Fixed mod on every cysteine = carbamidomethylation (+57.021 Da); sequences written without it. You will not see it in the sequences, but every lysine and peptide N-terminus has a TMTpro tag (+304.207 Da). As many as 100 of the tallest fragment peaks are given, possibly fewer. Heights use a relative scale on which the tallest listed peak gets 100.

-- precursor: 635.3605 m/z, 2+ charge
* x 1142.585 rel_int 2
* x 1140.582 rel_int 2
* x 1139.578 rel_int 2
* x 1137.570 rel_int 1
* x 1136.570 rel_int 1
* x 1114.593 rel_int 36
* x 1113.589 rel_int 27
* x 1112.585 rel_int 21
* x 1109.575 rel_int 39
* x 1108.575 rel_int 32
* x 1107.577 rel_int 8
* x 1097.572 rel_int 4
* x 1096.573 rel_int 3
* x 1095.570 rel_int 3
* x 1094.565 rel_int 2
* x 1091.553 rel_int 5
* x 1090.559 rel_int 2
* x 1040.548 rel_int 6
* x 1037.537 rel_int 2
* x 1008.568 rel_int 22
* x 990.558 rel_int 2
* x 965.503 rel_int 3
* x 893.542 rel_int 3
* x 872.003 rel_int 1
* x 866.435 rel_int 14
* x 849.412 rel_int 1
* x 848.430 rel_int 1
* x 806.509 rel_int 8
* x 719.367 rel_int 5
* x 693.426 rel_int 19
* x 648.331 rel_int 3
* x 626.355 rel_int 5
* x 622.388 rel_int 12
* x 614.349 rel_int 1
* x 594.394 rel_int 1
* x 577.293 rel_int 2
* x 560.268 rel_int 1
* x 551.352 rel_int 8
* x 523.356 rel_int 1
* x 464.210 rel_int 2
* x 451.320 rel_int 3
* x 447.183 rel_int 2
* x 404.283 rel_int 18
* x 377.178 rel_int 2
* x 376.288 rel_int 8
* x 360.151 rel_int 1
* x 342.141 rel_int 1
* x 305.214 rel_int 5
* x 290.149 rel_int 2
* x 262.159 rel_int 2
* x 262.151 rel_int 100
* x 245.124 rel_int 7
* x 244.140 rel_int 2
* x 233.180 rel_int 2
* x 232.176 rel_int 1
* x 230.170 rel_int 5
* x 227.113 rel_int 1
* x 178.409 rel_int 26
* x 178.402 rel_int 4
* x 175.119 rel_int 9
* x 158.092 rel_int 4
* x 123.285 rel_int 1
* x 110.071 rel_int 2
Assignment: VFAALSDSR
Estimated probability: 0.99
Alternative assignments: none
Cleavages seen: 8 of 8
Precursor neutral mass: 1268.706 Da
Residues whose order the peaks leave open: none
Assignments: y1-NH3 at 158.092, y1 at 175.119, y2-H2O at 244.140, y2-NH3 at 245.124, y2 at 262.151, internal FAA at 290.149, cleaved tag at 305.214, y3-NH3 at 360.151, a1 at 376.288, y3 at 377.178, b1 at 404.283, y4-NH3 at 447.183, y4 at 464.210, a2 at 523.356, b2 at 551.352, y5-NH3 at 560.268, y5 at 577.293, a3 at 594.394, b3 at 622.388, precursor-H2O++ at 626.355, y6 at 648.331, b4 at 693.426, y7 at 719.367, b5 at 806.509, y8-H2O at 848.430, y8-NH3 at 849.412, y8 at 866.435, b6 at 893.542, b7-H2O at 990.558, b7 at 1008.568

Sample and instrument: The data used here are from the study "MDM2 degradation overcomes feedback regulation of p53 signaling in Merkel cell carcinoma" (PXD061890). The sample comes from Homo sapiens. Peptides were produced with trypsin as the protease. Mass spectrometer Orbitrap Fusion Lumos, fragmentation HCD.